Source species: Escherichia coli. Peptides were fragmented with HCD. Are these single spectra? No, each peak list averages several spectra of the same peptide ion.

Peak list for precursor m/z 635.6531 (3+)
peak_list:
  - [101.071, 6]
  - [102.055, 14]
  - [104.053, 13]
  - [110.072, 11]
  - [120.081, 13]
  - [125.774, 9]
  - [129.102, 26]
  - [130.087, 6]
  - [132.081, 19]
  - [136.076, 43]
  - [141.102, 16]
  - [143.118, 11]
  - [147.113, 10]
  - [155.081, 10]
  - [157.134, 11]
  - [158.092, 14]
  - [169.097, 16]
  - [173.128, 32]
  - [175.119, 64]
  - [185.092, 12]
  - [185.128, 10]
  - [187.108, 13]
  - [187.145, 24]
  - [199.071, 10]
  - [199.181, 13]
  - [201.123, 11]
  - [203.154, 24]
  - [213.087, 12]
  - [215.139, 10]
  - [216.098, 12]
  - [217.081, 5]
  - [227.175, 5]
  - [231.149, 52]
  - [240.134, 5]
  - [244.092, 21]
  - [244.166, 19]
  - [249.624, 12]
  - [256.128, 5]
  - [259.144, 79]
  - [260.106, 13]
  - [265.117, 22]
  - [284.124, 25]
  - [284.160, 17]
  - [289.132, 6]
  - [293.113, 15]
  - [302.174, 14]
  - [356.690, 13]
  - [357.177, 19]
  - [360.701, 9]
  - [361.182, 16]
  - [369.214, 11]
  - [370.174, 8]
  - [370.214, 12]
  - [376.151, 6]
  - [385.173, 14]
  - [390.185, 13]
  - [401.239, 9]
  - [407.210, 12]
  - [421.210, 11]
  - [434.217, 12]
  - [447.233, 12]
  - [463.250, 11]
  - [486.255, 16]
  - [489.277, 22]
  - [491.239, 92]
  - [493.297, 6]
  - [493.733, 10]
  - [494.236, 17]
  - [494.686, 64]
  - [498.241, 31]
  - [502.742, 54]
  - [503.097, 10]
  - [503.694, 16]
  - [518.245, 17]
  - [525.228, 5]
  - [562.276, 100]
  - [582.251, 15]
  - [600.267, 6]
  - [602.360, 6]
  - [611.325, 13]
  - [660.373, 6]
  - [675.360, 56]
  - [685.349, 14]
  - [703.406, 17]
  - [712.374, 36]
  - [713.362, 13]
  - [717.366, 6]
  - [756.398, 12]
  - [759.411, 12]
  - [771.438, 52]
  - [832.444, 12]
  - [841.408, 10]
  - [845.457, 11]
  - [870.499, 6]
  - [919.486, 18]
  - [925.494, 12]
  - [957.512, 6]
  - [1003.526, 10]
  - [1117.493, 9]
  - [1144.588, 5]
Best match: N[Deamidated]ELLDVSDVSETINSIR
Match confidence: 90%
Chemical formula: C79H133N21O33
Theoretical neutral mass: 1903.9375 Da
Bonds covered: 7 of 16
Source protein: Protein translocase subunit SecA (secA, P10408)
Location: 664-680
Protein's organism: Escherichia coli
Order not shown by the fragments: N1-V6, S7-V9, N14-I16
Assigned peaks:
immonium E 102.055
y(1)-NH3 158.092
y(1) 175.119
a(2) 217.081
y(4) 489.277
y(5) 602.360
b(6) 685.349
y(6) 703.406
y(7) 832.444
y(8) 919.486